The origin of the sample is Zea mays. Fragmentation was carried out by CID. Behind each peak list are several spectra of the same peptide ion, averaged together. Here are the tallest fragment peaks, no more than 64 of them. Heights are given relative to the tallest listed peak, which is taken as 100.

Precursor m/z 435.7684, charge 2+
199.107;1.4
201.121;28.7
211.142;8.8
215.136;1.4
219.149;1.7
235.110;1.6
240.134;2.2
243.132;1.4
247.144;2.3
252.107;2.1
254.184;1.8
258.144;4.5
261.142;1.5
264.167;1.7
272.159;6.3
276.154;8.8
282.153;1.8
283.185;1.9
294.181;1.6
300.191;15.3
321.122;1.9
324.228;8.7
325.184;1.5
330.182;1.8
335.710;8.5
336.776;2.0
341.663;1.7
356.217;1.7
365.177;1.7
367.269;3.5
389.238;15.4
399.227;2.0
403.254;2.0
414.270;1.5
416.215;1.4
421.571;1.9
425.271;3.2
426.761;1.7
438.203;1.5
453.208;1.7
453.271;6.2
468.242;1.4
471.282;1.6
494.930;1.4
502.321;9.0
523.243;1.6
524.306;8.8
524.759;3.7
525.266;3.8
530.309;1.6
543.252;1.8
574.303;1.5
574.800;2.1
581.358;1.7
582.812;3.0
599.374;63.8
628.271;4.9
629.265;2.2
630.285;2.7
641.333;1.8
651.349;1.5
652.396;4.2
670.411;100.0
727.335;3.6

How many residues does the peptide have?
8 residues long.

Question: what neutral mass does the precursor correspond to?
869.522 Da, which is the difference m/z − 1.00728 multiplied by 2.

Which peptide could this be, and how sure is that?
SIAPLLEK [secure, 99%]

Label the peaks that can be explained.
b2 201.12 | int(PL) 211.14 | int(LE-CO) 215.14 | int(LE) 243.13 | y2-H2O 258.14 | b3 272.16 | y2 276.15 | y5++ 300.19 | int(PLL) 324.23 | y6++ 335.71 | int(LLE) 356.22 | y3 389.24 | precursor-H2O++ 426.76 | int(PLLE) 453.27 | y4 502.32 | y5-H2O 581.36 | y5 599.37 | y6-H2O 652.40 | y6 670.41

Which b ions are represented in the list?
b2 and b3.

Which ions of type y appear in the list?
y2, y3, y4, y5 and y6.

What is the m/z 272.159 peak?
The ion at m/z 272.159 is b3, corresponding to the first 3 residues (SIA), charge 1+.